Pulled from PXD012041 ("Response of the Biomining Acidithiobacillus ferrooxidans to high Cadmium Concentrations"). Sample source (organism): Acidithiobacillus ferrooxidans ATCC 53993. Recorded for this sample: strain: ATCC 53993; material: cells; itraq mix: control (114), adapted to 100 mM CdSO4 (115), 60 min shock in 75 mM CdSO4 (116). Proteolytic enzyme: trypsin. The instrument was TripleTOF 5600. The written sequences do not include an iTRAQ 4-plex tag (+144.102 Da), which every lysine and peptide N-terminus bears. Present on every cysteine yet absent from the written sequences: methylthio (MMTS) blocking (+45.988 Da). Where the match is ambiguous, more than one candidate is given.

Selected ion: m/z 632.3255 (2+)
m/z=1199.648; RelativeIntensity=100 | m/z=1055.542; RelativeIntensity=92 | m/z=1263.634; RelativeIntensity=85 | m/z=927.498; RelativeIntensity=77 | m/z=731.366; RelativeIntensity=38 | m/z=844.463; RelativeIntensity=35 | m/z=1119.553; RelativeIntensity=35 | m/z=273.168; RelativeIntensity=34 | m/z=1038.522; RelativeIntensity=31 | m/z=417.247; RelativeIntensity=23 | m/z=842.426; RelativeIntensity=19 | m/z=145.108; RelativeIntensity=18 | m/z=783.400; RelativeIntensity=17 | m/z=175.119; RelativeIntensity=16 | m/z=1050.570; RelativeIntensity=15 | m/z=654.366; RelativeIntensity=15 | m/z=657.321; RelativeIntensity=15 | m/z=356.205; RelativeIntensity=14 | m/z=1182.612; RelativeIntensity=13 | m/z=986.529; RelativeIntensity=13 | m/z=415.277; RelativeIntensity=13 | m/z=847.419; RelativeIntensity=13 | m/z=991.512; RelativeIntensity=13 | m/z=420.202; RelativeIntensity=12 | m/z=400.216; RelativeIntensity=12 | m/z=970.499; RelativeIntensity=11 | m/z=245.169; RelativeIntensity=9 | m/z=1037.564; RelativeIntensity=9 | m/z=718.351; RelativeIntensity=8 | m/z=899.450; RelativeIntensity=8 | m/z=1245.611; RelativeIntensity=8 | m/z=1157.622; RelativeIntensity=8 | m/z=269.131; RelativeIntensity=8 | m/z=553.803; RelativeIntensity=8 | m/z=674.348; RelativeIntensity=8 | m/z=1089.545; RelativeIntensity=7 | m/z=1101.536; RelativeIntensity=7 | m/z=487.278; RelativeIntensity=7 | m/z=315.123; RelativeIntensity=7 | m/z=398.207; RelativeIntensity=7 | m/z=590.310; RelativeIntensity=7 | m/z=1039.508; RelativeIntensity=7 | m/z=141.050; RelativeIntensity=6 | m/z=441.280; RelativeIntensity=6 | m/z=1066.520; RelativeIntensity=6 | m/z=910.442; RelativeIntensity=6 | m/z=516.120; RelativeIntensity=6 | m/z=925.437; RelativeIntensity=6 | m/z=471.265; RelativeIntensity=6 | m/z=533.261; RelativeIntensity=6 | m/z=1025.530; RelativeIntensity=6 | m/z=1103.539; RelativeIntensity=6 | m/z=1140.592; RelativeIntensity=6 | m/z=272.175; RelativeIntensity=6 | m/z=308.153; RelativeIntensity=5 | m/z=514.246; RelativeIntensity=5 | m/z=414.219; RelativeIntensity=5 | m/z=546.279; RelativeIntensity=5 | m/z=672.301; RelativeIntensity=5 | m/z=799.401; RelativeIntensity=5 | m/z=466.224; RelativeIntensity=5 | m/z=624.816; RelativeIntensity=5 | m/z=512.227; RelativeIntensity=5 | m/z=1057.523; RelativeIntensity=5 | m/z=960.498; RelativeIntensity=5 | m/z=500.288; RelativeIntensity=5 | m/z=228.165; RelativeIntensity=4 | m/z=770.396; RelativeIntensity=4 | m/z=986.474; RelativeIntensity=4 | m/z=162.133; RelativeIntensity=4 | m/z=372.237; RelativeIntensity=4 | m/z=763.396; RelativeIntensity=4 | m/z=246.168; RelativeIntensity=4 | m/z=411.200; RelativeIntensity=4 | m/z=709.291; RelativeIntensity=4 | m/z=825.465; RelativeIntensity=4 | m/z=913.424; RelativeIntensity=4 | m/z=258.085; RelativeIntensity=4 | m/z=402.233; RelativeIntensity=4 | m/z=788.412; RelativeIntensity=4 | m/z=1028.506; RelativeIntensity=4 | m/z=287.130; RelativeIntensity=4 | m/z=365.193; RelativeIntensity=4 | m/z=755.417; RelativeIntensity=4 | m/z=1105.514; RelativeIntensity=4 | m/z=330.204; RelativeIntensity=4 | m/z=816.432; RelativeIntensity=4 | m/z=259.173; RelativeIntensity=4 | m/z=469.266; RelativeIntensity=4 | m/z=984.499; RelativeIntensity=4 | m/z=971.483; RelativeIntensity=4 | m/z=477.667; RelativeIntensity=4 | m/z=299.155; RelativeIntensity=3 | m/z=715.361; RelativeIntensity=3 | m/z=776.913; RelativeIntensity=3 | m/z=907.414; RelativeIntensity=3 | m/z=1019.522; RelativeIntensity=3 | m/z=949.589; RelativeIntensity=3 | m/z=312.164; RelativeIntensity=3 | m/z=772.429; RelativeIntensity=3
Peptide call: QM(ox)IGQELER
Confidence: 0.99
Modified residues: oxidation on M2
Chemical formula: C49[13C]3H90N15[15N]O18S
Theoretical neutral mass: 1262.6411 Da
Mass error: -3.7 ppm
Backbone bonds with an ion: 8 of 8
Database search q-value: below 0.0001
Taxon: Acidithiobacillus ferrooxidans
Neutral mass: 1262.636 Da
Order not shown by the fragments: none
Peak annotations:
| m/z | ion |
|---|---|
| 731.366 | y6 |
| 844.463 | y7 |
| 273.168 | b1 |
| 417.247 | y3 |
| 145.108 | intact tag |
| 175.119 | y1 |
| 654.366 | b5-CH4SO |
| 657.321 | y5-NH3 |
| 356.205 | b2-CH4SO |
| 847.419 | b6 |
| 420.202 | b2 |
| 400.216 | y3-NH3 |
| 245.169 | a1 |
| 674.348 | y5 |
| 1089.545 | b8 |
| 590.310 | b4 |
| 414.219 | y7-NH3++ |
| 546.279 | y4 |
| 960.498 | b7 |
| 287.130 | y2-NH3 |